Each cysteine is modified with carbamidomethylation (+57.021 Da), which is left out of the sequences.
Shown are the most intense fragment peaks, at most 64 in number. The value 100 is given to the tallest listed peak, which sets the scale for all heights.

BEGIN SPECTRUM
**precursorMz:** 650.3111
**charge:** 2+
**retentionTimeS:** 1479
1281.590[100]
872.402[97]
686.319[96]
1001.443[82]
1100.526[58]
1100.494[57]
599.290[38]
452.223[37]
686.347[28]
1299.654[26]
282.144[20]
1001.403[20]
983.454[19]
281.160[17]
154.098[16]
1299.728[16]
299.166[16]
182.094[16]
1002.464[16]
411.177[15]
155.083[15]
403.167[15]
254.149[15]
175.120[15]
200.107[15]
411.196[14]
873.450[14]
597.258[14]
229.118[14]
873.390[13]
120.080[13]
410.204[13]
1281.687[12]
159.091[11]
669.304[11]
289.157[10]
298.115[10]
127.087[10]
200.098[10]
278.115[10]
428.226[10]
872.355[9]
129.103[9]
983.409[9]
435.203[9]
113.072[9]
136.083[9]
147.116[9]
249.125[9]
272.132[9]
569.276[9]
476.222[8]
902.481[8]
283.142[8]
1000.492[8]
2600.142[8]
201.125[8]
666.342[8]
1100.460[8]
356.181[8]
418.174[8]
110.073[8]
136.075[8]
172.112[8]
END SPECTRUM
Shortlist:
- QAVEWSFYNR | fairly confident
Molecular formula: C60H82N16O17
Mass error: +2.5 ppm
Intensity explained: 51%
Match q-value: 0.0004
Source protein: Annexin (TcWFU_006894, A0ABR4QHR1)
Measured neutral mass: 1298.608 Da
Stretches of unproven order: Q1-A2
Annotation:
120.080  F immonium
136.075  Y immonium
159.091  W immonium
175.120  y1
182.094  b2-H2O
229.118  internal-VE
272.132  y2-NH3
278.115  internal-YN
281.160  b3-H2O
282.144  b3-NH3
289.157  y2
299.166  b3
410.204  b4-H2O
435.203  y3-NH3
452.223  y3
597.258  b5-NH3
599.290  y4
669.304  y5-NH3
686.319  y5
872.402  y6
983.454  y7-H2O
1001.443  y7
1100.526  y8

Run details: The sample was obtained from Taenia hydatigena. For digestion, trypsin was used. Note that the instrument was TripleTOF 5600.